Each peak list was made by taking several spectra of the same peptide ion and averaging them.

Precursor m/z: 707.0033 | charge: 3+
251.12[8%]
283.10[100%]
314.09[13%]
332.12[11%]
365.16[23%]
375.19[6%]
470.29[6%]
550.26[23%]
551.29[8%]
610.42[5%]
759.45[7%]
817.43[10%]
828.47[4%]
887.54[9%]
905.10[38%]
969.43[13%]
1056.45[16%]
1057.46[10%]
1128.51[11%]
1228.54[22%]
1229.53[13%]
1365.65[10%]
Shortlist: {"FYNSEIHTASFC[Carbamidomethyl]LPSFAK": "high"}
Modified residues: carbamidomethylation on C12; Elemental formula: C98H139N23O28S; Explained intensity: 70%
Identified fragments: y3 +FAK = 365.16 | y6^2 +LPS = 332.12 | y8 +FC[Carbamidomethyl] = 969.43 | y9 +S = 1056.45 | y11 +TA = 1228.54 | y12 +H = 1365.65 | y16^2 = 905.10 | a2 = 283.10 | y9 isotope = 1057.46 | y11 isotope = 1229.53

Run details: Derived from Zea mays. Fragmentation used: HCD. MS2 resolution: low (0.5 m/z tolerance).